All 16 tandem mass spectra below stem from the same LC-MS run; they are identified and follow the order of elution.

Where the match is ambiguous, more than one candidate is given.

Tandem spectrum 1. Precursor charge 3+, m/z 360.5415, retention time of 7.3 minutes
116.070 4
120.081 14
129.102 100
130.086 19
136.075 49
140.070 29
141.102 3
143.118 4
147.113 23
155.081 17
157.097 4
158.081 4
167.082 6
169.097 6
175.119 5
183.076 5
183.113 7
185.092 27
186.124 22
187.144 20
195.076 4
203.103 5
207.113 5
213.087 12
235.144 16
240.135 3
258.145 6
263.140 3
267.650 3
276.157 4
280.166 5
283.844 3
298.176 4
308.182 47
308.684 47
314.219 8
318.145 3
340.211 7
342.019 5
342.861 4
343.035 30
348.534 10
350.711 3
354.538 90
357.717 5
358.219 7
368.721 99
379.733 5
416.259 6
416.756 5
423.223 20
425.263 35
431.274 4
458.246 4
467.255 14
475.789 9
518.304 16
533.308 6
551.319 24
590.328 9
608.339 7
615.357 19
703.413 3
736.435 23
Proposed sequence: ETIGKKFEK 0.99
Fragment annotation:
mz,ion
120.081,imm F
129.102,y1-H2O+
130.086,y1-NH3+
147.113,y1+
186.124,internal GK
203.103,a2+
213.087,b2-H2O+
258.145,y2-H2O+
267.650,y4-NH3++
276.157,y2+
283.844,y7+++
314.219,internal GKK
340.211,y5++
354.538,precursor-H2O+++
368.721,y6++
416.259,y7-H2O++
423.223,y3+
425.263,y7++
458.246,b8-H2O++
467.255,b8++
475.789,y8++
533.308,y4-H2O+
551.319,y4+
736.435,y6+

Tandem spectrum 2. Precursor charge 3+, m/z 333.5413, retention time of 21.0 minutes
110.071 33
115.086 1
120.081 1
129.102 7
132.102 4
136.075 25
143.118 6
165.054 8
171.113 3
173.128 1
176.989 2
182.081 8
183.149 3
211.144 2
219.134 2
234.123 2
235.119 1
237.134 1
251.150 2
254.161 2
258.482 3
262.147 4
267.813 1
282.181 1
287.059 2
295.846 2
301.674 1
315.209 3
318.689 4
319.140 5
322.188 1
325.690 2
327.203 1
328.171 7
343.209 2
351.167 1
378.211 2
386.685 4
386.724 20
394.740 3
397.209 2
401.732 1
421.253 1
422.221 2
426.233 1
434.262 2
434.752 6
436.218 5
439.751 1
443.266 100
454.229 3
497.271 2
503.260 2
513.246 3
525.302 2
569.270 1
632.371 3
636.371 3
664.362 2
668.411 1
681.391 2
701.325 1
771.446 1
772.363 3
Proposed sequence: IPRTGVRSL 0.98
Fragment annotation:
mz,ion
132.102,y1+
183.149,a2+
211.144,b2+
219.134,y2+
295.846,y8+++
343.209,internal VRS
394.740,y7++
434.262,b8++
434.752,y8-NH3++
443.266,y8++
632.371,y6+
771.446,y7-NH3+

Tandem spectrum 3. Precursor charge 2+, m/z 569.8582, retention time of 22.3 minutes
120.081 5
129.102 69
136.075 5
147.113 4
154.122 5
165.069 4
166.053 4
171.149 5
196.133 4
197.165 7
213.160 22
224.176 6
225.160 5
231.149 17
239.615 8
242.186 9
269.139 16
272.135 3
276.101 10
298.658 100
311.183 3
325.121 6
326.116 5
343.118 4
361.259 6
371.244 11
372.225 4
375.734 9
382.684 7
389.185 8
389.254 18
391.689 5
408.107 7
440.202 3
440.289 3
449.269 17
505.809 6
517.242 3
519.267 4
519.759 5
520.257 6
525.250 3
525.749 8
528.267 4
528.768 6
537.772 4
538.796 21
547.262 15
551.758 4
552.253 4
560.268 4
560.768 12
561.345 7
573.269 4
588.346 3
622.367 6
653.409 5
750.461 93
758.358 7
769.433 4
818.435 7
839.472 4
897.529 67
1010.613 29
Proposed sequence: KLFPGRPPVK 0.99
Fragment annotation:
mz,ion
120.081,imm F
129.102,y1-H2O+
147.113,y1+
224.176,b2-H2O+
225.160,b2-NH3+
242.186,b2+
311.183,internal PGR
361.259,a3+
371.244,b3-H2O+
372.225,b3-NH3+
375.734,y7++
389.254,b3+
440.289,y4+
449.269,y8++
505.809,y9++
561.345,precursor-NH3++
653.409,y6+
750.461,y7+
897.529,y8+
1010.613,y9+

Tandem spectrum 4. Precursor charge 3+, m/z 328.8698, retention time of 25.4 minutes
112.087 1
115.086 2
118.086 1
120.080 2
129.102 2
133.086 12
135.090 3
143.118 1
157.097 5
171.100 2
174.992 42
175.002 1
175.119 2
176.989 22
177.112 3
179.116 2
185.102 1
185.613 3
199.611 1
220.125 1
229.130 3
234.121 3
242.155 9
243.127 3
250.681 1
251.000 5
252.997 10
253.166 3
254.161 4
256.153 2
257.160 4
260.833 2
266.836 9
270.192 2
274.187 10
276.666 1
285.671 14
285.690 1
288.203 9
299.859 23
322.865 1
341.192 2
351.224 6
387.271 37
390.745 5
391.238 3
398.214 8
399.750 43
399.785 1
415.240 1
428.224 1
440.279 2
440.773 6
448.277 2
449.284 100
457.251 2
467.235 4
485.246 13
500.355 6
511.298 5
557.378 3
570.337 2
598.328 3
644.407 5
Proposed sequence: SPRSGLIRV 0.99
Fragment annotation:
mz,ion
112.087,imm R-NH3
118.086,y1+
157.097,a2+
171.100,b3++
234.121,b5-H2O++
243.127,b5++
250.681,y4++
254.161,internal PR
257.160,y2-NH3+
270.192,internal IR
274.187,y2+
299.859,y8+++
322.865,precursor-H2O+++
341.192,b3+
387.271,y3+
398.214,internal PRSG
428.224,b4+
440.279,y8-H2O++
440.773,y8-NH3++
449.284,y8++
457.251,a5+
467.235,b5-H2O+
485.246,b5+
500.355,y4+
511.298,internal PRSGL
557.378,y5+
570.337,a6+
598.328,b6+
644.407,y6+

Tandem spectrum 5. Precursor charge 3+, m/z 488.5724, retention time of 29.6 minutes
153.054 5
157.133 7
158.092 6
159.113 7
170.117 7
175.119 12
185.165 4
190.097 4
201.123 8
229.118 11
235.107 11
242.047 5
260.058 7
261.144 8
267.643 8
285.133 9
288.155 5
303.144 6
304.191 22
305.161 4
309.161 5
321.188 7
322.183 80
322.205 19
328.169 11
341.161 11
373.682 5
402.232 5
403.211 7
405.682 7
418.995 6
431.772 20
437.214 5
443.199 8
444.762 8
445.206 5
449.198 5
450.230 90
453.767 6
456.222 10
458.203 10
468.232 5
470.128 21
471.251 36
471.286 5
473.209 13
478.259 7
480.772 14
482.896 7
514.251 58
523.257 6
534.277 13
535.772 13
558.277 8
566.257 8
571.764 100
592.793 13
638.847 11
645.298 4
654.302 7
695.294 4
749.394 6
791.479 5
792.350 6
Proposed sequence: DFRRPPEEDFR 0.99
Fragment annotation:
mz,ion
158.092,y1-NH3+
175.119,y1+
235.107,a2+
288.155,b4++
305.161,y2-NH3+
322.183,y2+
328.169,b5-NH3++
437.214,y3+
445.206,y7++
450.230,y10+++
482.896,precursor-NH3+++
514.251,b8++
523.257,y8++
558.277,b4-NH3+
566.257,y4+
571.764,b9++
592.793,y9-NH3++
645.298,b10++
695.294,y5+
792.350,y6+

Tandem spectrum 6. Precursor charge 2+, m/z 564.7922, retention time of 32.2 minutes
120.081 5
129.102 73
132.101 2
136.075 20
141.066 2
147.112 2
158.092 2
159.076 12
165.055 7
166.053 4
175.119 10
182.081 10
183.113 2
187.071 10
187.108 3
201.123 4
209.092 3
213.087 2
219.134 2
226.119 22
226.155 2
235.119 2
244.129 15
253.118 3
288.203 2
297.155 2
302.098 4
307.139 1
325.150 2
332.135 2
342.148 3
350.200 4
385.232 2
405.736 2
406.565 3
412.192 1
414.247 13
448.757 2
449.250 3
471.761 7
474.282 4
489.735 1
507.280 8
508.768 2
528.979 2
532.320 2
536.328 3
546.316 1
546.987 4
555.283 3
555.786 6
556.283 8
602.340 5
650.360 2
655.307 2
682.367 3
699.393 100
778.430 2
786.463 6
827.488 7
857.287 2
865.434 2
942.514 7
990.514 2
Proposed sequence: DADKPQWLR 0.99
Fragment annotation:
mz,ion
158.092,y1-NH3+
159.076,a2+
175.119,y1+
187.071,b2+
226.119,internal PQ
226.155,internal KP
244.129,internal DK
288.203,y2+
302.098,b3+
350.200,y5++
405.736,y6-NH3++
412.192,b7-H2O++
414.247,y6++
471.761,y7++
474.282,y3+
507.280,y8++
555.786,precursor-H2O++
556.283,precursor-NH3++
602.340,y4+
655.307,b6+
682.367,y5-NH3+
699.393,y5+
827.488,y6+
942.514,y7+

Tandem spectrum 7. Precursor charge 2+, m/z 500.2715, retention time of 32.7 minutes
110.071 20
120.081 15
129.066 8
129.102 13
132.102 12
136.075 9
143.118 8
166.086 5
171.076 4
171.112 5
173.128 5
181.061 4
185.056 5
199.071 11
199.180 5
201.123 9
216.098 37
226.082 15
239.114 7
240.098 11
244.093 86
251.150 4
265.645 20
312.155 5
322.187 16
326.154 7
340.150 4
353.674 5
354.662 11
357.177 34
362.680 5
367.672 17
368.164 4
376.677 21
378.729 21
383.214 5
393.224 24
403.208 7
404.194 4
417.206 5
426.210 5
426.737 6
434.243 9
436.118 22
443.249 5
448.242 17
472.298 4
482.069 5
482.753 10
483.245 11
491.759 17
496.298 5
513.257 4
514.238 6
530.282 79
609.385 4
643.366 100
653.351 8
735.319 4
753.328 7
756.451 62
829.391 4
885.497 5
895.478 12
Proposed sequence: NEIIHARF 0.99
Fragment annotation:
mz,ion
110.071,imm H
120.081,imm F
166.086,y1+
216.098,a2+
226.082,b2-H2O+
244.093,b2+
251.150,internal IH
265.645,y4++
322.187,y2+
340.150,b3-NH3+
357.177,b3+
378.729,y6++
393.224,y3+
434.243,y7-H2O++
443.249,y7++
491.759,precursor-NH3++
513.257,y4-NH3+
530.282,y4+
643.366,y5+
756.451,y6+
885.497,y7+

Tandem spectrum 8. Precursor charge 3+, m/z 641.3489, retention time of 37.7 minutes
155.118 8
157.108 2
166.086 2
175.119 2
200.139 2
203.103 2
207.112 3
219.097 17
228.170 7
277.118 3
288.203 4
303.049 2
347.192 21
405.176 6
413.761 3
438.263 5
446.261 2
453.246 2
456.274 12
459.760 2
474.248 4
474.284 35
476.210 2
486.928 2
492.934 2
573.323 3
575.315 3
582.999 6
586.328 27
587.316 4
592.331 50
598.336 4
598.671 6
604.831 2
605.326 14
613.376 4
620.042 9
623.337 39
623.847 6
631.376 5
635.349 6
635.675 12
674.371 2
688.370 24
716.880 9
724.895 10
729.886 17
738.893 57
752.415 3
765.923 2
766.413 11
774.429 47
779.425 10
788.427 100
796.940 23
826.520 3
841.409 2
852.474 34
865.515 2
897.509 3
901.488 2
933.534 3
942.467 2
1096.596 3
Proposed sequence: RTVIRYELNTETVKAE 0.90
Fragment annotation:
mz,ion
200.139,internal KA
219.097,y2+
228.170,internal VK
347.192,y3+
446.261,y4+
459.760,b7++
573.323,b9++
623.847,b10++
635.349,precursor-H2O+++
635.675,precursor-NH3+++
688.370,b11++
729.886,b12-H2O++
738.893,b12++
779.425,b13-H2O++
788.427,b13++
852.474,b14++
901.488,b7-NH3+

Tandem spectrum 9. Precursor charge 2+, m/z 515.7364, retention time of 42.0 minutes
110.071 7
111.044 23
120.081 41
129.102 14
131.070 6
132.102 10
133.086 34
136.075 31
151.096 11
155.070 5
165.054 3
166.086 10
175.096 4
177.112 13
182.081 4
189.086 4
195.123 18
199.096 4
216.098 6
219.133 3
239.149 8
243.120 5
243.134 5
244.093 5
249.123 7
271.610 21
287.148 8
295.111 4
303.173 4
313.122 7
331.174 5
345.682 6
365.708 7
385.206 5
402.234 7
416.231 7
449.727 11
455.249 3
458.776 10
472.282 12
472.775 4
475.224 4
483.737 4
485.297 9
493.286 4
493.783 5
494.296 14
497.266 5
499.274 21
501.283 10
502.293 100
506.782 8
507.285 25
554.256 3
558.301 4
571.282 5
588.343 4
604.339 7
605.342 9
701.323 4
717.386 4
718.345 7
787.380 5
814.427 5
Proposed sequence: NEKQAFM(+15.99)F 0.90
Fragment annotation:
mz,ion
120.081,imm F
166.086,y1+
216.098,a2+
244.093,b2+
249.123,y2-CH4SO+
295.111,y2-H2O+
313.122,y2+
483.737,precursor-CH4SO++
554.256,b5-NH3+
571.282,b5+
701.323,b6-NH3+
718.345,b6+
787.380,y6+

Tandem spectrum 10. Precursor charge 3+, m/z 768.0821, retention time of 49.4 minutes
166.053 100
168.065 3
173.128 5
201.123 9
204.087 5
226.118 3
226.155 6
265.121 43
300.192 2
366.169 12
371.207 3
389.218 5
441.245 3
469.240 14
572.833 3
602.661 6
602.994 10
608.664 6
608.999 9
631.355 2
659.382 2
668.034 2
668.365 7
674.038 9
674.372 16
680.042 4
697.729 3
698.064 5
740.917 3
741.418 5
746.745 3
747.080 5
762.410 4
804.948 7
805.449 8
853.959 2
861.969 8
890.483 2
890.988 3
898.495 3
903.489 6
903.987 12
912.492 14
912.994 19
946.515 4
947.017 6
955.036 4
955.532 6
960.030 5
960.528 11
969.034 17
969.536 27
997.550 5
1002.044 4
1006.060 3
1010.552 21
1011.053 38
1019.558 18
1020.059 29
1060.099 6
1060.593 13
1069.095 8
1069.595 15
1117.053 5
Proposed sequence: KPYPVRAKITYYQNTLTVM(+15.99) 0.99
Fragment annotation:
mz,ion
166.053,y1+
201.123,y2-CH4SO+
226.155,b2+
265.121,y2+
366.169,y3+
371.207,b3-H2O+
389.218,b3+
469.240,b4-NH3+
659.382,b11++
740.917,b12++
741.418,b12++ M+1
746.745,precursor-CH4SO+++
747.080,precursor-CH4SO+++ M+1
762.410,precursor-NH3+++
804.948,b13++
805.449,b13++ M+1
861.969,b14++
903.489,b15-H2O++
903.987,b15-NH3++
912.492,b15++
912.994,b15++ M+1
960.030,b16-H2O++
960.528,b16-NH3++
969.034,b16++
969.536,b16++ M+1
1010.552,b17-H2O++
1011.053,b17-NH3++
1019.558,b17++
1020.059,b17++ M+1
1069.095,b18++
1069.595,b18++ M+1

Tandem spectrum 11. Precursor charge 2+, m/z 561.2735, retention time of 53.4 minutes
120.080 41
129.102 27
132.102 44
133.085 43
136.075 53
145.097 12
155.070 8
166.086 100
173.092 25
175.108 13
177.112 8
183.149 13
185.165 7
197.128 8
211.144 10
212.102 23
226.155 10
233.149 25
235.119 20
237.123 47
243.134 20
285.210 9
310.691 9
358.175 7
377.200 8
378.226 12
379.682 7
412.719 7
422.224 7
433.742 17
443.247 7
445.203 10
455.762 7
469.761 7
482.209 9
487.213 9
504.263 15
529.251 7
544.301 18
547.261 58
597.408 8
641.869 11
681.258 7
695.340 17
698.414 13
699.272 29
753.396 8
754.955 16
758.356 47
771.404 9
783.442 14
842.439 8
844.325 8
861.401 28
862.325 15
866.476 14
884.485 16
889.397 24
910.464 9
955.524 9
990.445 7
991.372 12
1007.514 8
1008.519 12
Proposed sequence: DRFQPNMTL 0.98
Fragment annotation:
mz,ion
120.080,imm F
132.102,y1+
233.149,y2+
379.682,b6++
445.203,b7++
487.213,b8-NH3++
529.251,b4-H2O+
547.261,b4+
758.356,b6+
861.401,a7+
889.397,b7+
990.445,b8+
Probable co-eluting peptide: LPKSPPYTAF (2+, m/z 560.81): y1+ 166.086, b2+ 211.144, y2+ 237.123, y6+ 695.340, b7+ 783.442, b8+ 884.485, y8+ 910.464, b9+ 955.524, y9+ 1007.514

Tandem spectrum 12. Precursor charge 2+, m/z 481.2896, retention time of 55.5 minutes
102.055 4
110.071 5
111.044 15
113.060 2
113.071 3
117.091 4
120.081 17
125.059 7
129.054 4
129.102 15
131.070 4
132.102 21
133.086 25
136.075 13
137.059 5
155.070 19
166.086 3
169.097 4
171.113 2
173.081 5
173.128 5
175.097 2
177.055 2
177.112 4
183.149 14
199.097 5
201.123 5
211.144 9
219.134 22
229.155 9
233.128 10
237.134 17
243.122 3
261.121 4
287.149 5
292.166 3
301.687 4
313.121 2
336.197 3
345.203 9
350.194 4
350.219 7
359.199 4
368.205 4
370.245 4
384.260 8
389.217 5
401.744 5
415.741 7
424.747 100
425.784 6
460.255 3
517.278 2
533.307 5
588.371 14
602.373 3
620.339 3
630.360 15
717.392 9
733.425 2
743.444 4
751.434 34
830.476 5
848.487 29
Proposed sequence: LPYKAGLSL 0.99
Fragment annotation:
mz,ion
132.102,y1+
136.075,imm Y
171.113,internal GL
183.149,a2+
201.123,y2-H2O+
211.144,b2+
219.134,y2+
233.128,internal PY-CO
261.121,internal PY
292.166,internal YK
370.245,internal KAGL
389.217,internal PYK
415.741,b8++
424.747,y8++
460.255,internal PYKA
517.278,internal PYKAG
588.371,y6+
630.360,b6+
733.425,y7-H2O+
743.444,b7+
751.434,y7+
830.476,b8+
848.487,y8+

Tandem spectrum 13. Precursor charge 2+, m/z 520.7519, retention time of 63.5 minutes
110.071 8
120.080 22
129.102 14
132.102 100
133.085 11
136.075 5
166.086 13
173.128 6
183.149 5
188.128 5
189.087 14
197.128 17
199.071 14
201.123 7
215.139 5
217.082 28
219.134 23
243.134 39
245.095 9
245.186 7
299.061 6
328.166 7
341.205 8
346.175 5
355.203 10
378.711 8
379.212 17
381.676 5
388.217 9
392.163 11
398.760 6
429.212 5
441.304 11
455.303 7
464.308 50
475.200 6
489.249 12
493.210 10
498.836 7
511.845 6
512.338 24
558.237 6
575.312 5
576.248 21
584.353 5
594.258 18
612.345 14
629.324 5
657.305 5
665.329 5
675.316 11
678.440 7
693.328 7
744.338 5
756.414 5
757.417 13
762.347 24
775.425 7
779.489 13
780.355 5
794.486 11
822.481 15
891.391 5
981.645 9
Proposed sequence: M(+15.99)PFTTVSEL 0.98
Fragment annotation:
mz,ion
120.080,imm F
132.102,y1+
243.134,y2-H2O+
245.095,b2+
328.166,b3-CH4SO+
346.175,internal PFT
392.163,b3+
429.212,b4-CH4SO+
475.200,b4-H2O+
493.210,b4+
576.248,b5-H2O+
594.258,b5+
629.324,b6-CH4SO+
665.329,a6+
675.316,b6-H2O+
693.328,b6+
762.347,b7-H2O+
780.355,b7+
891.391,b8-H2O+

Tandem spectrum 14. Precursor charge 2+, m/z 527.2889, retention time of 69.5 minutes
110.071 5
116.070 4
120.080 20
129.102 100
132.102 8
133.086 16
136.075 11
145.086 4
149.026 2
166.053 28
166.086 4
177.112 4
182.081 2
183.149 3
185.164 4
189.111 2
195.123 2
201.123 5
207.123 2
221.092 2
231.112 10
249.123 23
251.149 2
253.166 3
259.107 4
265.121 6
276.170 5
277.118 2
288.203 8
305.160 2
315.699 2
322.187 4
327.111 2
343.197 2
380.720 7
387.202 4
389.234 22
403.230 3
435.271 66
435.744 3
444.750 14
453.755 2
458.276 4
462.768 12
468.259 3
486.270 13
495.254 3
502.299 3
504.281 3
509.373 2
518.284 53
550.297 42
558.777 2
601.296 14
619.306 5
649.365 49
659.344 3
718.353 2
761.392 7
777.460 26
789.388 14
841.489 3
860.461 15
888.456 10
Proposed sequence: EFKVDIRF 0.99
Fragment annotation:
mz,ion
120.080,imm F
166.086,y1+
249.123,a2+
259.107,b2-H2O+
276.170,internal FK
277.118,b2+
305.160,y2-NH3+
322.187,y2+
343.197,internal KVD
380.720,y6-NH3++
387.202,b3-H2O+
389.234,y6++
435.271,y3+
435.744,b7-H2O++
444.750,b7++
462.768,y7++
486.270,b4-H2O+
504.281,b4+
518.284,precursor-H2O++
550.297,y4+
601.296,b5-H2O+
619.306,b5+
649.365,y5+
777.460,y6+

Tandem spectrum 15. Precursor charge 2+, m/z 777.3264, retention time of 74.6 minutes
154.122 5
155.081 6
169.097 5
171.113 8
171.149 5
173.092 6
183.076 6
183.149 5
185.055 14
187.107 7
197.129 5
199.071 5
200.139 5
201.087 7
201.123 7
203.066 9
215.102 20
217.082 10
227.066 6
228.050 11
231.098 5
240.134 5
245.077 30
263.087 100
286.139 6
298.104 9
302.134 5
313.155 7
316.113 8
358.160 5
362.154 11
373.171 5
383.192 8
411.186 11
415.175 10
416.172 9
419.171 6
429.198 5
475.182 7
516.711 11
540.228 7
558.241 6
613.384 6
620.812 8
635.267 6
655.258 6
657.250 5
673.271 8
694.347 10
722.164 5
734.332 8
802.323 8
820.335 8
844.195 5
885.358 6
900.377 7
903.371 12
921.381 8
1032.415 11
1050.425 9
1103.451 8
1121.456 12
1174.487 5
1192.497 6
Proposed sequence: EADLEDFTEAAVDE 0.99
Fragment annotation:
mz,ion
171.113,internal AV
173.092,a2+
183.076,b2-H2O+
187.107,internal VD-CO
201.087,b2+
215.102,internal VD
231.098,internal TE
245.077,y2-H2O+
263.087,y2+
286.139,internal AVD
298.104,b3-H2O+
302.134,internal TEA
316.113,b3+
358.160,internal DLE
362.154,y3+
373.171,internal TEAA
411.186,b4-H2O+
429.198,b4+
540.228,b5-H2O+
558.241,b5+
655.258,b6-H2O+
673.271,b6+
802.323,b7-H2O+
820.335,b7+
903.371,b8-H2O+
921.381,b8+
1032.415,b9-H2O+
1050.425,b9+
1103.451,b10-H2O+
1121.456,b10+
1174.487,b11-H2O+
1192.497,b11+

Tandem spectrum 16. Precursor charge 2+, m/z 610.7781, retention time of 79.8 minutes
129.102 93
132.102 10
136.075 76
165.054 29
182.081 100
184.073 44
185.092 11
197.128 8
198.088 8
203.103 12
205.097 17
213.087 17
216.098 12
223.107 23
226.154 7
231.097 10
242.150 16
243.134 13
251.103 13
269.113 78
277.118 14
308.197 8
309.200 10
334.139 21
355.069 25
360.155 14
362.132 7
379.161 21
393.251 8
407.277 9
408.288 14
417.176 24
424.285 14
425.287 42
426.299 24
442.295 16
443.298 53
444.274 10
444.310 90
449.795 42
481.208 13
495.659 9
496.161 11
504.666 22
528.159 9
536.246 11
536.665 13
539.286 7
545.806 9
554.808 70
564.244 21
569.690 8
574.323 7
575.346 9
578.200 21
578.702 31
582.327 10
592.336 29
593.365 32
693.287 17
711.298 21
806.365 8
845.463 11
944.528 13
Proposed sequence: ETFGFEIQSY 0.90
Fragment annotation:
mz,ion
136.075,imm Y
182.081,y1+
203.103,a2+
213.087,b2-H2O+
231.097,b2+
251.103,y2-H2O+
269.113,y2+
334.139,internal GFE
360.155,b3-H2O+
379.161,y3-H2O+
417.176,b4-H2O+
481.208,internal FGFE
564.244,b5-H2O+
693.287,b6-H2O+
711.298,b6+
806.365,b7-H2O+

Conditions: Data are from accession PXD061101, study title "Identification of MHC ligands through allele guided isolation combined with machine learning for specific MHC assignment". The sample material stems from Homo sapiens. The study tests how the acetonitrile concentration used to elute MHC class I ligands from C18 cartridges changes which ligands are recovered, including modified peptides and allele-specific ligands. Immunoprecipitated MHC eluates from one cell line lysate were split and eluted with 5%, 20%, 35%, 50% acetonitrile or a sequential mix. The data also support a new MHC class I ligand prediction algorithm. W6/32 immunoprecipitation of MHC class I from CHAPS lysates, TFA elution, split onto C18 Sep-Pak with 5/20/35/50% ACN or sequential elution, C18 desalting; nanoLC (EASY-nLC 1200, C18-AQ, 44 min) on Orbitrap Exploris 480 / Q Exactive, DDA. Recorded for this sample: strain: LP-1; material: cell line MHC class I immunopeptides; extract: 50% acetonitrile C18 elution. No digest: the peptides were measured without adding a protease. Fragmentation mode: HCD.